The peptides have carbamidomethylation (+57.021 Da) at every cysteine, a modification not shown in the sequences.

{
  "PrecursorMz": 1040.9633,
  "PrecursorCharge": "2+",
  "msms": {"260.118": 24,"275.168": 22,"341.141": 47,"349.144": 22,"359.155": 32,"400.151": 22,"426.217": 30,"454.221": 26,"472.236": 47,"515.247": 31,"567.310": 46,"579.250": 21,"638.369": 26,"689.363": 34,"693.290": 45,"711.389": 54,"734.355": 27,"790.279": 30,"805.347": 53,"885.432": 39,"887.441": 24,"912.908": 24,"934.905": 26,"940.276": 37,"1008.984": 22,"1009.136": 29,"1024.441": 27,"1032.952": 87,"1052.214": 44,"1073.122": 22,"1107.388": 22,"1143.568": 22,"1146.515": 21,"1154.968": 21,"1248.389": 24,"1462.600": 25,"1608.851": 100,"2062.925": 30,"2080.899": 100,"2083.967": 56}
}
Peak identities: {"y7": 885.43, "y9 +CT": 1146.52, "y13": 1462.60, "y14 2+ +F": 805.35, "b3 +QET": 359.16, "b4 +L": 472.24, "b3-H2O": 341.14, "b4-H2O": 454.22, "prec": 2080.90}
Peptide matches: {"QETLFGGSDCTGNFCLFK": "80%"}

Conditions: Taxonomy: Mus musculus. Recorded for this sample: material: sperm from caudal epididymis; time: 8 weeks old; multiplexed genotypes: Tmem232 knockout and wild type. Proteolysis was carried out with trypsin. Measured on timsTOF Pro. These are deconvoluted peaks, so an ion of higher charge, the precursor included, can appear at its 1+ m/z.